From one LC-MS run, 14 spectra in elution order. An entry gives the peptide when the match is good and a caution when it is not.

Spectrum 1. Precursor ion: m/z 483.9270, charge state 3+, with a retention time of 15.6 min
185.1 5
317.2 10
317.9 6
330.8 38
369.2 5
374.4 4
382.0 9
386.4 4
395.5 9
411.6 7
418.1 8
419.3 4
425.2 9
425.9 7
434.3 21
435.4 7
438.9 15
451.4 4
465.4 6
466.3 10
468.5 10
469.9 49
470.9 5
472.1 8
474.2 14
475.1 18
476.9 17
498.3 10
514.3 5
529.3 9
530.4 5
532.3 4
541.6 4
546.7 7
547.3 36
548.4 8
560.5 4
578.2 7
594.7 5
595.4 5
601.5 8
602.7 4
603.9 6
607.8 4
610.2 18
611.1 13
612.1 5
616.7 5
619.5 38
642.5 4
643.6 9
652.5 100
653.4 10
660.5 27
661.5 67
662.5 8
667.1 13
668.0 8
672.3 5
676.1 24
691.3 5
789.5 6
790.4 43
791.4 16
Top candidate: VIREYQ(+0.98)IERDK (98%)
Mass error: -2.2 ppm
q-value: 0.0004
Protein: Repressor Rok (rok, O34857)
Location: 22-32
Observed mass: 1448.759 Da
Residues whose order the peaks leave open: E8-D10
Interpreted peaks:
547.3 y(4)
660.5 y(5)
330.8 y(5)++
789.5 y(6)
476.9 y(7)++
619.5 y(9)++
676.1 y(10)++
369.2 b(3)
498.3 b(4)
661.5 b(5)
790.4 b(6)
652.5 b(10)++
529.3 y(4)-H2O
643.6 b(10)-H2O++
395.5 y(6)++ or b(6)++
548.4 y(4) iso1
662.5 b(5) iso1
791.4 b(6) iso1

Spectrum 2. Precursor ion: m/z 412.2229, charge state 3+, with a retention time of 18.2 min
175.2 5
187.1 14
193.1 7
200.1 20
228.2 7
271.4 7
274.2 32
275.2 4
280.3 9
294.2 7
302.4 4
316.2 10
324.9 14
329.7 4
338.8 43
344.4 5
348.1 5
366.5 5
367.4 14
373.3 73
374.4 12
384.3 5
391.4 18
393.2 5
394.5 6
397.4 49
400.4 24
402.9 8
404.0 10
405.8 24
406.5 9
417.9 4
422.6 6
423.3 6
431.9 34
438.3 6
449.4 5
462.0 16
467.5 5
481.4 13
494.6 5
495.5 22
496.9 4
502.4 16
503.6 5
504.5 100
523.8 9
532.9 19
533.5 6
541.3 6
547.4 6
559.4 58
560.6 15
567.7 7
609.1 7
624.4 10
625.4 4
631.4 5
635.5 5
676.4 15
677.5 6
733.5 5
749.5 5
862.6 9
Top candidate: (+57.02)-GIRYEGEVVR (70%)
Observed mass: 1233.647 Da
Interpreted peaks:
175.2 y(1)
274.2 y(2)
373.3 y(3)
502.4 y(4)
559.4 y(5)
280.3 y(5)++
504.5 y(8)++
228.2 b(2)
384.3 b(3)
547.4 b(4)
676.4 b(5)
338.8 b(5)++
733.5 b(6)
862.6 b(7)
431.9 b(7)++
481.4 b(8)++
541.3 y(5)-H2O
495.5 y(8)-H2O++
200.1 a(2)
367.4 b(6)++ or b(3)-NH3
406.5 parent-H2O+++
374.4 y(3) iso1
503.6 y(4) iso1
560.6 y(5) iso1
677.5 b(5) iso1

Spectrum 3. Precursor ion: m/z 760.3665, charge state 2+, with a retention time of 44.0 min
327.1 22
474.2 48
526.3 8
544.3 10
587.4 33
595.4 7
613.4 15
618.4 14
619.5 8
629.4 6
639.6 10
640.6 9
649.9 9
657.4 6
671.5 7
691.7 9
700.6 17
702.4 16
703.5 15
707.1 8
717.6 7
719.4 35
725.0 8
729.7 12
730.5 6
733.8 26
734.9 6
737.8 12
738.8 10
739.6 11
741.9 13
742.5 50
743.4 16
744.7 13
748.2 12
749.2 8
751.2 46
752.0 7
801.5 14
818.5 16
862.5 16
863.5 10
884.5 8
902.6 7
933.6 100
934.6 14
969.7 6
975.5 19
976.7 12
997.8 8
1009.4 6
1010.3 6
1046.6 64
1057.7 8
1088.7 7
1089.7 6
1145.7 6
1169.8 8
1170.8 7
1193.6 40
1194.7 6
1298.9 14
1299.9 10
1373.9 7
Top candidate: (+26.02)-NGEFIDVTNEDLK (85%)
Mass error: -1.2 ppm
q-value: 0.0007
Protein: Alkyl hydroperoxide reductase C (ahpC, P80239)
Location: 18-30
Observed mass: 1518.718 Da
Residues whose order the peaks leave open: N1-E3, N9-E10, D11-L12
Interpreted peaks:
618.4 y(5)
719.4 y(6)
818.5 y(7)
933.6 y(8)
1046.6 y(9)
1193.6 y(10)
327.1 b(3)
474.2 b(4)
587.4 b(5)
702.4 b(6)
801.5 b(7)
902.6 b(8)
1145.7 b(10)
1373.9 b(12)
884.5 b(8)-H2O
751.2 parent-H2O++
619.5 y(5) iso1
934.6 y(8) iso1
1194.7 y(10) iso1

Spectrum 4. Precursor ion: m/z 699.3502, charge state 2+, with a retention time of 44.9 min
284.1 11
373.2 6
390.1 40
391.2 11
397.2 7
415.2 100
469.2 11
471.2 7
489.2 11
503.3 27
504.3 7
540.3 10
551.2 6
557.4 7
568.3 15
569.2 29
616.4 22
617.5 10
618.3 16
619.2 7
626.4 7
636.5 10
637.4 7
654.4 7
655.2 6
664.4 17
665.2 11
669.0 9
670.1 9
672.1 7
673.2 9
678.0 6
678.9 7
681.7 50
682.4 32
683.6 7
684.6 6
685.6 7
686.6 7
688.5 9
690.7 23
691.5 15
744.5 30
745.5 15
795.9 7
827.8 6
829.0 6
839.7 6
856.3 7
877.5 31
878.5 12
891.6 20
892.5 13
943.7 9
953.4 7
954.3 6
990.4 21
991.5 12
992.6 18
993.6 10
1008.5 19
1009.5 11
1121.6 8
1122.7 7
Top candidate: Q(+0.98)FETFQILNEK (90%)
Mass error: -1.1 ppm
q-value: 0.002
Protein: Pyruvate dehydrogenase E1 component subunit alpha (pdhA, P21881)
Location: 22-32
Observed mass: 1396.686 Da
Residues whose order the peaks leave open: Q1-F2, N9-K11
Interpreted peaks:
390.1 y(3)
503.3 y(4)
616.4 y(5)
744.5 y(6)
891.6 y(7)
992.6 y(8)
1121.6 y(9)
654.4 b(5)
1008.5 b(8)
373.2 y(3)-NH3
489.2 b(4)-H2O
877.5 b(7)-H2O
990.4 b(8)-H2O
391.2 y(3) iso1
504.3 y(4) iso1
617.5 y(5) iso1
745.5 y(6) iso1
878.5 b(7)-H2O iso1
892.5 y(7) iso1
993.6 y(8) iso1
1009.5 b(8) iso1

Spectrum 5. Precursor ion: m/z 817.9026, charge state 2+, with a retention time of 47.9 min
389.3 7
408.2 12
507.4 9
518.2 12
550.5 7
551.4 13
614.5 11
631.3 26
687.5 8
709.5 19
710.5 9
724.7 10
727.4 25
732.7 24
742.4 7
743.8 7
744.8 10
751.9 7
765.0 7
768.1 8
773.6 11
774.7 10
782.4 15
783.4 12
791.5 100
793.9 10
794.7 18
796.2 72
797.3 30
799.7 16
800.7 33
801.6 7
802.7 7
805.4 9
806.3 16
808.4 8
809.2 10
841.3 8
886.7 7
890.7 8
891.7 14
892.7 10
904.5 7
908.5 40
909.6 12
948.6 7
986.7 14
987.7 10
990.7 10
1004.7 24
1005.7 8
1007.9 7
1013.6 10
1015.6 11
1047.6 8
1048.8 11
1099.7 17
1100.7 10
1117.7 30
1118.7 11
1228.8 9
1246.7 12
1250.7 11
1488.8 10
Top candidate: IATVGDAVNYIQ(+0.98)NQQ (98%)
Mass error: -2.5 ppm
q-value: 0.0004
Protein: Acyl carrier protein (acpA, P80643)
Location: 63-77
Observed mass: 1633.791 Da
Residues whose order the peaks leave open: I1-V4, G5-V8, N13-Q14
Interpreted peaks:
389.3 y(3)
518.2 y(4)
631.3 y(5)
794.7 y(6)
908.5 y(7)
1250.7 y(11)
727.4 b(8)
1004.7 b(10)
1117.7 b(11)
1246.7 b(12)
1488.8 b(14)
709.5 b(8)-H2O
986.7 b(10)-H2O
1099.7 b(11)-H2O
1228.8 b(12)-H2O
809.2 parent-H2O++
710.5 b(8)-H2O iso1
909.6 y(7) iso1
987.7 b(10)-H2O iso1
1005.7 b(10) iso1
1100.7 b(11)-H2O iso1
1118.7 b(11) iso1

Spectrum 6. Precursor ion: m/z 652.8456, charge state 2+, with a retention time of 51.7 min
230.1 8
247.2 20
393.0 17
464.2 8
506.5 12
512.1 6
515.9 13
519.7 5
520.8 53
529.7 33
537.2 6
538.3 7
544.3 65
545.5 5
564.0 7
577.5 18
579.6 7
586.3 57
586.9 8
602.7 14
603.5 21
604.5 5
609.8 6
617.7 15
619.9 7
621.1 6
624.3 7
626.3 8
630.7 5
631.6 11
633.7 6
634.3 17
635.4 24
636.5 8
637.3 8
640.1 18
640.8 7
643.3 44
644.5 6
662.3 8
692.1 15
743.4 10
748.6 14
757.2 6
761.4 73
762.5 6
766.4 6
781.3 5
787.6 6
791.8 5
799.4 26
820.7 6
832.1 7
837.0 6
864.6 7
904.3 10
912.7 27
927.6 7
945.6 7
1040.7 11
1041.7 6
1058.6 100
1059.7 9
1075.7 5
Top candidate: (+57.02)-DGYIRVPSILD (65%); D(+57.02)GYIRVPSILD (5%)
Observed mass: 1303.677 Da
Interpreted peaks, assuming the first:
247.2 y(2)
544.3 y(5)
643.3 y(6)
799.4 y(7)
912.7 y(8)
1075.7 y(9)
538.3 y(9)++
230.1 b(2)
393.0 b(3)
506.5 b(4)
662.3 b(5)
761.4 b(6)
945.6 b(8)
1058.6 b(9)
586.3 b(10)++
781.3 y(7)-H2O
743.4 b(6)-H2O
927.6 b(8)-H2O
1040.7 b(9)-H2O
634.3 a(5)
529.7 b(9)++ or y(9)-H2O++
545.5 y(5) iso1
762.5 b(6) iso1
1059.7 b(9) iso1

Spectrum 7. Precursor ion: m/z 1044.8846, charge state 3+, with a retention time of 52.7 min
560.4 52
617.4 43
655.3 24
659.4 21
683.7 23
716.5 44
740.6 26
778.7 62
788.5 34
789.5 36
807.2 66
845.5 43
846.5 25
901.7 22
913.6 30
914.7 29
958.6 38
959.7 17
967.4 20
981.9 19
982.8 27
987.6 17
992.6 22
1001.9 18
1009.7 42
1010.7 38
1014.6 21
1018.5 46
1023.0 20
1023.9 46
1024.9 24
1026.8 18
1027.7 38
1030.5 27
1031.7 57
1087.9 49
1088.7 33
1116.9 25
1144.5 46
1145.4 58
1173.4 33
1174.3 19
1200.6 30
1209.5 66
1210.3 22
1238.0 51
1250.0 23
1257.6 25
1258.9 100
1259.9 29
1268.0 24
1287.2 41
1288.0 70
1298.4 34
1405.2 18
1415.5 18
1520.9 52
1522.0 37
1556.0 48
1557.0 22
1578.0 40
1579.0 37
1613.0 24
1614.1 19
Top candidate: LVLNVGYSH(+57.02)PVEIVPEEGIEIEVPSQTK (15%); LVLNVGYSHPVE(+57.02)IVPEEGIEIEVPSQTK (10%); (+57.02)-LVLNVGYSHPVEIVPEEGIEIEVPSQTK (5%)
Observed mass: 3131.632 Da
Interpreted peaks, assuming the first:
560.4 y(5)
659.4 y(6)
788.5 y(7)
901.7 y(8)
1030.5 y(9)
1200.6 y(11)
1556.0 y(14)
778.7 y(14)++
1144.5 y(20)++
683.7 b(12)++
1578.0 b(14)
789.5 b(14)++
967.4 b(17)++
1116.9 b(20)++
1173.4 b(21)++
1238.0 b(22)++
1287.2 b(23)++
1557.0 y(14) iso1
1579.0 b(14) iso1

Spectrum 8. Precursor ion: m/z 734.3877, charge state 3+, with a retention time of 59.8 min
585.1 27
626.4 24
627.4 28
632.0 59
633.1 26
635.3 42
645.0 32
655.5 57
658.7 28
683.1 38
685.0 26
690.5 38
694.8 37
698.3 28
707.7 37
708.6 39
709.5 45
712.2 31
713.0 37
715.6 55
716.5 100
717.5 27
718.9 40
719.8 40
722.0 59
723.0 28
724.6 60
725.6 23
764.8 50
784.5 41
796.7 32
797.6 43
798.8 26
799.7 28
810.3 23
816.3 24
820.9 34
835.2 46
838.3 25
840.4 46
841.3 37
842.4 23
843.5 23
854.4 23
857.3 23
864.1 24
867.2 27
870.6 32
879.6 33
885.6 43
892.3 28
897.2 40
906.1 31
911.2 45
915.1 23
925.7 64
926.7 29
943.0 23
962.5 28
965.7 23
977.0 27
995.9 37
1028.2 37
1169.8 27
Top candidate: DADAAVQ(+0.98)IVREFTEPAAVAVK (35%)
Observed mass: 2200.141 Da
Interpreted peaks:
655.5 y(7)
784.5 y(8)
885.6 y(9)
879.6 y(16)++
915.1 y(17)++
1169.8 b(11)
943.0 b(18)++
1028.2 b(20)++

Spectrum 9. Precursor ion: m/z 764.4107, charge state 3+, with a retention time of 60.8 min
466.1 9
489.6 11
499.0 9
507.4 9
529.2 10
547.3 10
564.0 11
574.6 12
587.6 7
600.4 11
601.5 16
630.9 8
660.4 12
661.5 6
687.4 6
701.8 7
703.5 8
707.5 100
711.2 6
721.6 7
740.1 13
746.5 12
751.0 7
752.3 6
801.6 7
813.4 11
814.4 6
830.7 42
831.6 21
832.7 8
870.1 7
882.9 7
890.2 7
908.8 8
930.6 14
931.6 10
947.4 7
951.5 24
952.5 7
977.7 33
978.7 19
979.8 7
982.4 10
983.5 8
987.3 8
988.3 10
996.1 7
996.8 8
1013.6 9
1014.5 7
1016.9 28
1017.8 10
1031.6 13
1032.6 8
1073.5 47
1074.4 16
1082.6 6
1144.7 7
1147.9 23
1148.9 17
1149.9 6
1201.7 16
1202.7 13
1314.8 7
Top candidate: (+57.02)-DRAEASNETIGLFGLLRMLK (30%); DRAE(+57.02)ASNETIGLFGLLRMLK (20%); D(+57.02)RAEASNETIGLFGLLRMLK (20%)
Observed mass: 2290.210 Da
Interpreted peaks, assuming the first:
547.3 y(4)
660.4 y(5)
830.7 y(7)
977.7 y(8)
489.6 y(8)++
1147.9 y(10)
574.6 y(10)++
630.9 y(11)++
982.4 y(18)++
707.5 y(19)+++
529.2 b(4)
600.4 b(5)
687.4 b(6)
801.6 b(7)
930.6 b(8)
466.1 b(8)++
1031.6 b(9)
1144.7 b(10)
1201.7 b(11)
601.5 b(11)++
1314.8 b(12)
951.5 b(17)++
1016.9 b(18)++
1073.5 b(19)++
1013.6 b(9)-H2O
564.0 b(10)-H2O++
751.0 b(14)-H2O++
661.5 y(5) iso1
831.6 y(7) iso1
931.6 b(8) iso1
978.7 y(8) iso1
1032.6 b(9) iso1
1148.9 y(10) iso1
1202.7 b(11) iso1

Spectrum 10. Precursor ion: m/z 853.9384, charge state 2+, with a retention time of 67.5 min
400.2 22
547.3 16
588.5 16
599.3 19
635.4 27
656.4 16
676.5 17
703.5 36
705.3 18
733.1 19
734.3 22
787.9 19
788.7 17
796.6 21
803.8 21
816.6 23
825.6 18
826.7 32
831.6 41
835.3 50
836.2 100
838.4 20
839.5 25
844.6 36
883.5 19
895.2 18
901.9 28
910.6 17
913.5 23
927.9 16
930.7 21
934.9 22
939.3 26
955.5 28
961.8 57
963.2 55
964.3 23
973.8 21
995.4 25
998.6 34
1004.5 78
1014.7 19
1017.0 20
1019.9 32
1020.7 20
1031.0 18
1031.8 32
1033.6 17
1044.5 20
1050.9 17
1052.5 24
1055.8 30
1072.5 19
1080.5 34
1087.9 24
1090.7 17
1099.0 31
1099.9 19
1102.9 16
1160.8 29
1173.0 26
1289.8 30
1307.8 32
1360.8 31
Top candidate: (+26.02)-MLEFETNIDGLASIK (85%)
Mass error: +1.5 ppm
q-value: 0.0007
Protein: Cell division protein FtsZ (ftsZ, P17865)
Location: 1-15
Observed mass: 1705.862 Da
Residues whose order the peaks leave open: M1-E3, G10-L11, S13-K15
Interpreted peaks:
588.5 y(6)
703.5 y(7)
816.6 y(8)
930.7 y(9)
1031.8 y(10)
1160.8 y(11)
1307.8 y(12)
400.2 b(3)
547.3 b(4)
676.5 b(5)
1004.5 b(8)
1289.8 b(11)
1360.8 b(12)
1014.7 y(10)-NH3

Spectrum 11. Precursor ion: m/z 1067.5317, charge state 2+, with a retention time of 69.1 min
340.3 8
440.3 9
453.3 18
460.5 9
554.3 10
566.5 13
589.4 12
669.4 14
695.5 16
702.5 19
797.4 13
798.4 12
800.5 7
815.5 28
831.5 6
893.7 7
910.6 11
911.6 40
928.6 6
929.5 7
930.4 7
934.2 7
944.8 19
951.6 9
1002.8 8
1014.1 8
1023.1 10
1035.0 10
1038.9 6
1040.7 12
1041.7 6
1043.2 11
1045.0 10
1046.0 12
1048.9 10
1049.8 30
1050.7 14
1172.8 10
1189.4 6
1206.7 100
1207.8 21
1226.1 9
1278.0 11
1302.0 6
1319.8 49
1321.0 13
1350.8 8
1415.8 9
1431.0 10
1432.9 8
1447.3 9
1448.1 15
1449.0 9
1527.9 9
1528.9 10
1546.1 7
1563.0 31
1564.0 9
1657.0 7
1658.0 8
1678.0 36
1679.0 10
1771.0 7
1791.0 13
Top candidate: QSQIDDQIFDELLELAEK (99%)
Mass error: +0.5 ppm
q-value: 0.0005
Protein: Uncharacterized protein YlxR (ylxR, P32728)
Location: 71-88
Observed mass: 2133.049 Da
Cleavage: one end was not made by the enzyme
Residues whose order the peaks leave open: Q1-Q3, D6-Q7, F9-D10, E11-L12, L15-K18
Interpreted peaks:
460.5 y(4)
589.4 y(5)
702.5 y(6)
944.8 y(8)
1206.7 y(10)
1319.8 y(11)
1563.0 y(13)
1678.0 y(14)
1791.0 y(15)
815.5 b(7)
928.6 b(8)
1432.9 b(12)
1302.0 y(11)-H2O
440.3 b(4)-NH3
554.3 b(5)-H2O
669.4 b(6)-H2O
797.4 b(7)-H2O
910.6 b(8)-H2O
911.6 b(8)-NH3
1415.8 b(12)-NH3
1527.9 b(13)-H2O
1528.9 b(13)-NH3
1657.0 b(14)-H2O
1658.0 b(14)-NH3
1771.0 b(15)-NH3
1207.8 y(10) iso1
1321.0 y(11) iso1
1564.0 y(13) iso1
1679.0 y(14) iso1

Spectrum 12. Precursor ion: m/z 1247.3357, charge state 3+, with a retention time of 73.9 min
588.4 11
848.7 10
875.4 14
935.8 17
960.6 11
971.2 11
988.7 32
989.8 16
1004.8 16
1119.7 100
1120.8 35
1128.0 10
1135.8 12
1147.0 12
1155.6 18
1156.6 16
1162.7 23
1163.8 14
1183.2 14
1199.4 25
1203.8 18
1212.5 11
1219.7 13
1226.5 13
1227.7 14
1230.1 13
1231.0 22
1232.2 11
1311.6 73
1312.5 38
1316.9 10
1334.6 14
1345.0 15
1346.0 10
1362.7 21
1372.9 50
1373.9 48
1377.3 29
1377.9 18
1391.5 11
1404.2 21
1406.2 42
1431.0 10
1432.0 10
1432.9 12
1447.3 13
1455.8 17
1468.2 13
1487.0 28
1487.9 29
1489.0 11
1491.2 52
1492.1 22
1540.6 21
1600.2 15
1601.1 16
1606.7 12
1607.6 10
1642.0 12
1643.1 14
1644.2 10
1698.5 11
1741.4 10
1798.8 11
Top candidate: (+26.02)-LEELGVHAIMPGASPIGSGQGILNPLNLSFIIEQAK (30%)
Observed mass: 3738.985 Da
Interpreted peaks:
588.4 y(5)
848.7 y(7)
1162.7 y(10)
1372.9 y(12)
1487.0 y(13)
1311.6 y(26)++
875.4 b(8)
988.7 b(9)
1119.7 b(10)
1642.0 b(16)
1128.0 b(23)++
960.6 a(9)
989.8 b(9) iso1
1120.8 b(10) iso1
1163.8 y(10) iso1
1373.9 y(12) iso1
1487.9 y(13) iso1
1643.1 b(16) iso1

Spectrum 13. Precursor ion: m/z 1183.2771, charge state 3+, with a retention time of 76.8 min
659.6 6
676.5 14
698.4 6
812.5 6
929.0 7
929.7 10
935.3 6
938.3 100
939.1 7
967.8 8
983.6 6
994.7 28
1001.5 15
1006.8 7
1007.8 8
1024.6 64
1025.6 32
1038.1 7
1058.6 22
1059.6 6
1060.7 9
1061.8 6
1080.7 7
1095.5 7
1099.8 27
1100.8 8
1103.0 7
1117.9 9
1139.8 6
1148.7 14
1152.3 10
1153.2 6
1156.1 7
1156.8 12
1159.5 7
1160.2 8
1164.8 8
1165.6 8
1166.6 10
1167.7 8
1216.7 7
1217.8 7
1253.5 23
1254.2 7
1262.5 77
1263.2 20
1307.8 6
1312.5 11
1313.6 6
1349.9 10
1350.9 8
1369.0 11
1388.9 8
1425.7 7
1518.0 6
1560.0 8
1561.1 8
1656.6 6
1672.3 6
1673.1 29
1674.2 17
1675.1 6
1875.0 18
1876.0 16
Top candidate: (+27.99)-ITVSNGVLNVPNNPIIPFIEGDGTGPDIWNAASK (30%)
Observed mass: 3546.809 Da
Interpreted peaks:
676.5 y(6)
1001.5 y(9)
1058.6 y(10)
1216.7 y(12)
1388.9 y(14)
1875.0 y(18)
938.3 y(18)++
994.7 y(19)++
1099.8 y(21)++
1156.8 y(22)++
1262.5 y(24)++
1369.0 y(26)++
812.5 b(8)
1080.7 b(20)++
1166.6 b(22)++
983.6 y(9)-H2O
1059.6 y(10) iso1
1876.0 y(18) iso1

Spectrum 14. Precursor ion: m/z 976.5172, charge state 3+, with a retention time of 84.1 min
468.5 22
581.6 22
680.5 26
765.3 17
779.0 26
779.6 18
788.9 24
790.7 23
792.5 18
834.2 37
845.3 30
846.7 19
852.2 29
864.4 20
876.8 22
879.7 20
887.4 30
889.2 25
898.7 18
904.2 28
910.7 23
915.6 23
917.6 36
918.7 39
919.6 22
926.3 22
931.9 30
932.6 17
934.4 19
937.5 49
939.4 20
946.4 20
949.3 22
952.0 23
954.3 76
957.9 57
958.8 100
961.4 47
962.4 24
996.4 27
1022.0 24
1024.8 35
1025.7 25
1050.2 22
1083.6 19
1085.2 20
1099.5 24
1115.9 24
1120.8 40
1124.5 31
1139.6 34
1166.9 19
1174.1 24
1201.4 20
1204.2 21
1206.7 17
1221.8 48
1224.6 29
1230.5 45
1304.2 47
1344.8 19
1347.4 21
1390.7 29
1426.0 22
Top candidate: KAEQANVGITFSEITLAESGTVVLFSSK as its M+1 isotope (40%); KAEQAN(+0.98)VGITFSEITLAESGTVVLFSSK (20%); KAEQ(+0.98)ANVGITFSEITLAESGTVVLFSSK (20%)
Protein: Lactate utilization protein C (lutC, O32259)
Location: 132-159
Observed mass: 2926.530 Da (M+1 peak)
Interpreted peaks, assuming the first:
468.5 y(4)
581.6 y(5)
680.5 y(6)
779.6 y(7)
937.5 y(9)
1224.6 y(12)
957.9 y(18)++
852.2 b(16)++
887.4 b(17)++
952.0 b(18)++
1124.5 b(22)++
1174.1 b(23)++
1230.5 b(24)++
1347.4 b(26)++
1206.7 y(12)-H2O
1390.7 b(27)++ or y(27)-H2O++

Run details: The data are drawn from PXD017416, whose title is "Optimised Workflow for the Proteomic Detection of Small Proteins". Organism of origin: Bacillus subtilis subsp. subtilis str. 168. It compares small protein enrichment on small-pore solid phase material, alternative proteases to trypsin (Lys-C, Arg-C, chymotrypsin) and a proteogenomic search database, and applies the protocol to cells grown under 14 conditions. Sample details: strain: 168 trp+; material: cells (intracellular proteins); extract: Lys-C digest; method: LTQ Orbitrap Elite, CID. The digesting enzyme was trypsin. Fragmentation type: CID. MS2 resolution: low (0.5 m/z tolerance).